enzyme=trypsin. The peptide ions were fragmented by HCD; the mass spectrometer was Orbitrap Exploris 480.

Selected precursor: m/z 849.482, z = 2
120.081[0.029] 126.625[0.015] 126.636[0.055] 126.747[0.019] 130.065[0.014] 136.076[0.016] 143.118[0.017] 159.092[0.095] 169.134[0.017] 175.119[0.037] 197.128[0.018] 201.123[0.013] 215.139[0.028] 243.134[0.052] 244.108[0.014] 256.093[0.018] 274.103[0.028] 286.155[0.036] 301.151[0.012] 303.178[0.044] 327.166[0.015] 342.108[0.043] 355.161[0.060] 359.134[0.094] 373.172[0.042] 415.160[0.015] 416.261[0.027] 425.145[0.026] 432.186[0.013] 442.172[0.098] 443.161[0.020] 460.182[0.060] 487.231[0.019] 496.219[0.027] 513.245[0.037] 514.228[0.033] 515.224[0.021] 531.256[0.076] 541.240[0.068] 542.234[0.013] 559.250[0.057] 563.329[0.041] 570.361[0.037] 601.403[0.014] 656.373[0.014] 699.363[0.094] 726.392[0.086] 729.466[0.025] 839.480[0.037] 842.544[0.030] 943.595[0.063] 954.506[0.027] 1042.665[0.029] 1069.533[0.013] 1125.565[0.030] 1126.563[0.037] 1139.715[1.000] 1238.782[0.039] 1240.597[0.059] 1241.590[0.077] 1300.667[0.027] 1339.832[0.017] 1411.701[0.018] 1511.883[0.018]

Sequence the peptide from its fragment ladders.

Precursor: m/z 849.482; charge: 2+; neutral mass: 1696.949 Da.

From the C-terminus, the y series, with water plus one proton (19.018) as its origin:
y1 175.119: +156.101 = R
y ion 601.403: +426.284 = unidentified residues
y ion 729.466: +128.063 = Q
y ion 842.544: +113.078 = L/I
y ion 943.595: +101.051 = T
y ion 1042.665: +99.070 = V
y ion 1139.715: +97.050 = P
y ion 1238.782: +99.067 = V
y ion 1339.832: +101.050 = T
y ion 1511.883: +172.051 = tentatively D + G, order unknown
MH+ - last y ion: 186.07 = W

Series: b; read from: N-terminus; start: a proton (1.007):
b2 244.108: +243.101 = tentatively D + Q, or E + N, or G + W, order unknown
b3 359.134: +115.026 = D
b4 460.182: +101.048 = T
b5 559.250: +99.068 = V

b 244.108 plus y 1511.883 differs from the neutral mass plus two protons by 57.03 = G

Putting the steps together: WGDTVPVTLQ{426.284}R. This is not a full sequence. L is written for L/I.

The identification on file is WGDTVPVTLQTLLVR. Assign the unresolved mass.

Gap 426.284 -> TLLV (426.284)
Whole peptide: calculated 1696.951 Da, measured 1696.949.

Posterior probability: 0.99
Ions assigned:
mz,ion
159.092,imm. W
169.134,int VP-CO
175.119,y1+
197.128,int VP
201.123,int TV
215.139,int TL
244.108,b2+
256.093,int GDT-H2O
274.103,int GDT
359.134,b3+
373.172,int GDTV
432.186,a4+
442.172,b4-H2O+
460.182,b4+
531.256,a5+
541.240,b5-H2O+
559.250,b5+
570.361,y10++
601.403,y5+
729.466,y6+
842.544,y7+
943.595,y8+
1042.665,y9+
1139.715,y10+
1238.782,y11+
1339.832,y12+
1511.883,y14+